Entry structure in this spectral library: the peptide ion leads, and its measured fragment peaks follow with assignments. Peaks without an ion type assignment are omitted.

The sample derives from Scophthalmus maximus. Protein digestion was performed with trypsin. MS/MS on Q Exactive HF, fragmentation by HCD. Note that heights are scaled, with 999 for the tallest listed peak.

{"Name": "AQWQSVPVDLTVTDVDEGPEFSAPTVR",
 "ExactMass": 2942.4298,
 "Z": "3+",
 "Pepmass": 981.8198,
 "mzs": [120.081, 155.082, 159.092, 175.119, 197.128, 200.103, 201.124, 217.082, 227.103, 312.156, 315.145, 386.184, 411.224, 425.240, 431.179, 472.288, 502.264, 514.241, 526.287, 543.327, 583.264, 601.276, 625.356, 630.360, 682.330, 683.319, 700.339, 777.429, 906.460, 1003.521, 1011.501, 1060.543, 1065.501, 1106.560, 1113.552, 1122.554, 1171.564, 1189.582, 1207.611, 1208.604, 1304.619, 1403.682, 1518.723, 1619.763, 1718.834],
 "intensities": [237, 67, 174, 329, 120, 368, 116, 64, 130, 241, 289, 181, 71, 121, 72, 898, 398, 168, 238, 406, 134, 137, 165, 527, 439, 222, 489, 464, 107, 886, 67, 999, 80, 79, 134, 157, 79, 389, 94, 121, 763, 216, 209, 346, 121],
 "assignment": ["F immonium", "int. GP", "W immonium", "y_1", "int. VP", "b_2", "int. TV", "int. TD", "int. PE", "int. PVD", "int. QW", "b_3", "int. VPVD", "int. PVDL", "int. TDVD", "y_4", "y_9 2+", "b_4", "int. PVDLT", "y_5", "b_5-H2O", "b_5", "int. PVDLTV", "y_6", "b_6-H2O", "b_6-NH3", "b_6", "y_7", "y_8", "y_9", "b_9", "y_10", "y_20-NH3 2+", "b_10-H2O", "y_21-H2O 2+", "y_21 2+", "y_11-H2O", "y_11", "b_11-H2O", "b_11-NH3", "y_12", "y_13", "y_14", "y_15", "y_16"]}
Confidence in the match: confident, 99%

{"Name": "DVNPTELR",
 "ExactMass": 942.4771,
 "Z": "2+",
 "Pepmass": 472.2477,
 "mzs": [175.119, 187.108, 215.103, 288.203, 308.176, 329.145, 365.198, 518.292, 598.319, 615.346, 712.363, 729.387],
 "intensities": [228, 999, 261, 149, 211, 37, 56, 86, 52, 821, 73, 559],
 "assignment": ["y_1", "a_2", "b_2", "y_2", "y_5 2+", "b_3", "y_6 2+", "y_4", "y_5-NH3", "y_5", "y_6-NH3", "y_6"]}
Confidence in the match: fairly confident, 95%

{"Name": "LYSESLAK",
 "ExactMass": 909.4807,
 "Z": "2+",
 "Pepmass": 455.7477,
 "mzs": [129.102, 130.086, 136.076, 147.113, 200.140, 201.124, 217.082, 218.150, 249.160, 251.101, 272.162, 277.155, 286.104, 304.113, 331.234, 390.200, 417.198, 418.266, 446.747, 529.294, 547.309, 552.267, 562.251, 580.264, 616.333, 634.341, 779.394, 797.404],
 "intensities": [89, 35, 849, 77, 20, 17, 23, 119, 670, 11, 10, 100, 35, 60, 43, 18, 34, 107, 29, 14, 56, 11, 16, 10, 28, 999, 91, 457],
 "assignment": ["y_1-H2O", "y_1-NH3", "Y immonium", "y_1", "y_2-H2O", "y_2-NH3", "int. SE", "y_2", "a_2", "int. YS", "int. SLA", "b_2", "int. SES-H2O", "int. SES", "y_3", "y_7-H2O 2+", "int. SESL", "y_4", "prec-H2O 2+", "y_5-H2O", "y_5", "a_5", "b_5-H2O", "b_5", "y_6-H2O", "y_6", "y_7-H2O", "y_7"]}
Confidence in the match: confident, 99%

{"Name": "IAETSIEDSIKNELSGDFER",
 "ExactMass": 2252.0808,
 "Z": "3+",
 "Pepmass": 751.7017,
 "mzs": [120.081, 157.134, 173.128, 175.120, 185.128, 201.087, 201.123, 203.103, 213.088, 231.098, 314.172, 415.220, 451.229, 484.239, 597.793, 623.281, 697.850, 710.310, 755.369, 810.882, 811.372, 819.880, 823.403, 859.401, 876.424, 911.436, 919.949, 952.443, 961.965, 970.466, 1025.991, 1026.485, 1034.989, 1061.505, 1062.006, 1066.474, 1070.515, 1194.578, 1638.750, 1639.740],
 "intensities": [478, 699, 66, 194, 868, 54, 109, 58, 62, 80, 152, 59, 159, 84, 129, 165, 116, 516, 238, 87, 76, 389, 174, 112, 314, 103, 482, 164, 64, 655, 191, 308, 999, 88, 237, 315, 865, 197, 95, 113],
 "assignment": ["F immonium", "a_2", "int. SI-CO", "y_1", "b_2", "int. AE", "int. SI", "int. ET-CO", "int. ET-H2O", "int. ET", "b_3", "b_4", "y_3", "b_5-H2O", "y_10 2+", "y_5", "y_12 2+", "y_6", "y_13 2+", "y_14-H2O 2+", "y_14-NH3 2+", "y_14 2+", "y_7", "b_8", "y_15 2+", "y_16-NH3 2+", "y_16 2+", "y_8", "y_17-NH3 2+", "y_17 2+", "y_18-H2O 2+", "y_18-NH3 2+", "y_18 2+", "y_19-H2O 2+", "y_19-NH3 2+", "y_9", "y_19 2+", "y_10", "y_14", "y_14 M+1"]}
Confidence in the match: confident, 99%